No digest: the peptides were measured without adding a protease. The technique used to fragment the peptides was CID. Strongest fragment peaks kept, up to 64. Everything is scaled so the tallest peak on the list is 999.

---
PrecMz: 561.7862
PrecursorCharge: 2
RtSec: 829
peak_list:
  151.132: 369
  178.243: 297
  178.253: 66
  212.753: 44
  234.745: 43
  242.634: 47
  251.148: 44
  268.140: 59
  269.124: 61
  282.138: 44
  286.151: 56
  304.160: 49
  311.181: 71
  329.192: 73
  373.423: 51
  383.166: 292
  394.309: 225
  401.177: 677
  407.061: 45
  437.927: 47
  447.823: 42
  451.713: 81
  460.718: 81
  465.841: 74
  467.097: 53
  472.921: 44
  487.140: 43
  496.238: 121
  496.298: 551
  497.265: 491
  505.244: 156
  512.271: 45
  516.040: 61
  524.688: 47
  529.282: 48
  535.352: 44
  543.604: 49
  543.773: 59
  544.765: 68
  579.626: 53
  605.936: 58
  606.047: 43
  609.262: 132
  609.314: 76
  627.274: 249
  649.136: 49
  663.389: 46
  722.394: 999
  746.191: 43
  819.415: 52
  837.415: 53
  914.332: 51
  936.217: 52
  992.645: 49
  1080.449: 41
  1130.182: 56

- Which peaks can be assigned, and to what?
  y(4) = 496.298; y(6) +PE = 722.394; y(7) +D = 837.415; y(8)++ +R = 497.265; b(2) +ER = 286.151; b(3) +D = 401.177; b(5) +PE = 627.274; b(7)++ +HR = 460.718; b(8)++ +A = 496.238; y(7)-H2O = 819.415; b(2)-H2O = 268.140; b(2)-NH3 = 269.124; b(3)-H2O = 383.166; b(5)-H2O = 609.262; b(7)-H2O++ = 451.713

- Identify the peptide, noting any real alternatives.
  ERDPEHRAL (confidence 99%)